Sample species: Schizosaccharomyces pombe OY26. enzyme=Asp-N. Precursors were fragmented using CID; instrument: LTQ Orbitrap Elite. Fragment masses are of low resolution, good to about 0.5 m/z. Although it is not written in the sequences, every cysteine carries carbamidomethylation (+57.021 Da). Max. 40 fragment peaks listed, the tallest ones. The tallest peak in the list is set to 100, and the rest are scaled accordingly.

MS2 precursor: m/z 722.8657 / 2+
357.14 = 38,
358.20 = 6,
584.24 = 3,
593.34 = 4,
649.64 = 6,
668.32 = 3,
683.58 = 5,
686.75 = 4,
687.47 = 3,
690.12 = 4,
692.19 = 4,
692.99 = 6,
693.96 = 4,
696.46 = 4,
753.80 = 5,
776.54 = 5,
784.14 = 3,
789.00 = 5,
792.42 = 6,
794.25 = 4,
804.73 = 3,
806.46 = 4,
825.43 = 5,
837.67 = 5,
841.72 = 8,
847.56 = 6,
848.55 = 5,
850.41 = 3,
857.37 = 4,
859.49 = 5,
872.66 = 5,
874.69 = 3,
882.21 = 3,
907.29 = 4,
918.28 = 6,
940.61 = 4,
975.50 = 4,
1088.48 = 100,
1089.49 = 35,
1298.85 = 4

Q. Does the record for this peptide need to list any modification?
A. Yep: oxidation on M5.

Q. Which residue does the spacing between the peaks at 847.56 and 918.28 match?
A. The difference is 70.72, which corresponds to alanine (A), residue mass 71.04.

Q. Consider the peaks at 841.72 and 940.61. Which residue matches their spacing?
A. The residue matching the gap of 98.89 is valine (V), residue mass 99.07.

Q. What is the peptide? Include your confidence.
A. DGNAM[Oxidation]VSRAGLPLQ
Est. probability: 99%

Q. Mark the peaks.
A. 357.14: y3, 841.72: y8, 847.56: b8, 918.28: b9, 940.61: y9, 975.50: b10, 1088.48: b11, 1089.49: b11 isotope, 1298.85: b13

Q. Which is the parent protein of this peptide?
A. Probable succinate dehydrogenase [ubiquinone] flavoprotein subunit, mitochondrial (sdh1, Q9UTJ7), residues 268 to 281.

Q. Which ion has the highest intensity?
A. Ion: b11. m/z: 1088.48. Corresponds to the first 11 residues (DGNAMVSRAGL), charge 1+.

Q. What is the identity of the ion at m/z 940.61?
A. The ion y9 gives the peak at m/z 940.61; it corresponds to the last 9 residues (VSRAGLPLQ), charge 1+.